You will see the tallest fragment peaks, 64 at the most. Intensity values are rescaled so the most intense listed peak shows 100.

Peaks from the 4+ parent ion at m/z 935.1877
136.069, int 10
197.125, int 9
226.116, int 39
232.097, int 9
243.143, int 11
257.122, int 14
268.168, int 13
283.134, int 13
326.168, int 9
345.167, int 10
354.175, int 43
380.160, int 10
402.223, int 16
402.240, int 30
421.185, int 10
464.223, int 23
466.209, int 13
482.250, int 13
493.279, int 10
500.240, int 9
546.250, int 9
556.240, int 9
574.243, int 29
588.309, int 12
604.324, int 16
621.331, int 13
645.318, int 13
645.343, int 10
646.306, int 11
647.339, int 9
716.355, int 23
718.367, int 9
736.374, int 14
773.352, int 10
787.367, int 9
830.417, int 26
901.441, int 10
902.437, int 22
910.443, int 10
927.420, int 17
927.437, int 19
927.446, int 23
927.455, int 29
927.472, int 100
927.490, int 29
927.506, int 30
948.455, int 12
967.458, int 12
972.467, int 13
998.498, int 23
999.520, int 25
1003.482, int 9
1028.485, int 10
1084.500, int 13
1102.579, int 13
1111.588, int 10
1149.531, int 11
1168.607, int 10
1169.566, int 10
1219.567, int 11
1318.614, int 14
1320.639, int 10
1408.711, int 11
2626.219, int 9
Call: [Carbamidomethyl]-SSEGGVFNNAAQVWNHTFYWNC[Carbamidomethyl]LAPNAGGEPTGK
Estimated confidence: 35%
Lower-ranked matches: something else (65%)
Neutral mass: 3736.722 Da
Fragment annotation: 402.240 -> y4; 588.309 -> y6 +GE; 645.318 -> y7 +G; 716.355 -> y8 +A; 830.417 -> y9 +N; 927.455 -> y10 +P; 464.223 -> y10 2+; 998.498 -> y11 +A; 1111.588 -> y12 +L; 1169.566 -> y32 3+; 232.097 -> b2 +[Carbamidomethyl]-SS; 574.243 -> b6; 1219.567 -> b12; 1318.614 -> b13 +V; 910.443 -> y10-NH3; 556.240 -> b6-H2O

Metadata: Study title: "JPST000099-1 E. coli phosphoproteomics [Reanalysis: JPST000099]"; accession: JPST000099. Species sampled: Escherichia coli. Sample details: extract: phosphopeptide enrichment. The enzyme used for digestion was trypsin. Instrument used: TripleTOF 5600.